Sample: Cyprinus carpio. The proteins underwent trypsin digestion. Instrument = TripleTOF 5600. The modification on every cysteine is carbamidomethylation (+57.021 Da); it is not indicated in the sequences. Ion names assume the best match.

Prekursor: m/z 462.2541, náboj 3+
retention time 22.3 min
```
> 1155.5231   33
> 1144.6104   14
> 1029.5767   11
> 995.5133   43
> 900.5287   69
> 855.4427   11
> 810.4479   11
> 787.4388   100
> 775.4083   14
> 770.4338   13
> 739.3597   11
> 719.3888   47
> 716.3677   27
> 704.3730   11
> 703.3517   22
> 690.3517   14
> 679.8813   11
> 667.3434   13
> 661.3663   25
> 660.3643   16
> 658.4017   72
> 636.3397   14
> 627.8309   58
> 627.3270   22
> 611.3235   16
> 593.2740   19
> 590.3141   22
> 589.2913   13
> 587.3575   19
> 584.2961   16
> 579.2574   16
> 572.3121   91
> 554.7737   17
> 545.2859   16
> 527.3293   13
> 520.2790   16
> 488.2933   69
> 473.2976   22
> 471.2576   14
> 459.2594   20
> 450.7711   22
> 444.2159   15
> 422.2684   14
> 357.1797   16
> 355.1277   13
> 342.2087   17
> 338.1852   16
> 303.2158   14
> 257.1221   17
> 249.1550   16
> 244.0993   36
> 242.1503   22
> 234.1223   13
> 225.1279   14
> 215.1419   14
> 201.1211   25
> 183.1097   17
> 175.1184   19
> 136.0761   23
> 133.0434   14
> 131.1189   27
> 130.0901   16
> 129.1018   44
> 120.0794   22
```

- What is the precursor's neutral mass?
  Multiplying (m/z − 1.00728) by 3 gives a neutral mass of 1383.740 Da.

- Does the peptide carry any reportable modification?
  No reportable modification.

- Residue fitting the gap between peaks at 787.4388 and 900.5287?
  For a gap of 113.0899, the match is leucine or isoleucine (L/I), with residue mass 113.0841.

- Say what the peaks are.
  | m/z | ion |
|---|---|
| 175.1184 | y1 |
| 488.2933 | y4 |
| 587.3575 | y5 |
| 658.4017 | y6 |
| 787.4388 | y7 |
| 900.5287 | y8 |
| 450.7711 | y8^2 |
| 1029.5767 | y9 |
| 572.3121 | y10^2 |
| 636.3397 | y11^2 |
| 242.1503 | b2 |
| 627.3270 | y11-18^2 |
| 627.8309 | y11-17^2 |
| 338.1852 | b3-18 |
| 357.1797 | internal NEI |

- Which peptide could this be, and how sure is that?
  LQNEIEAVKGQR, high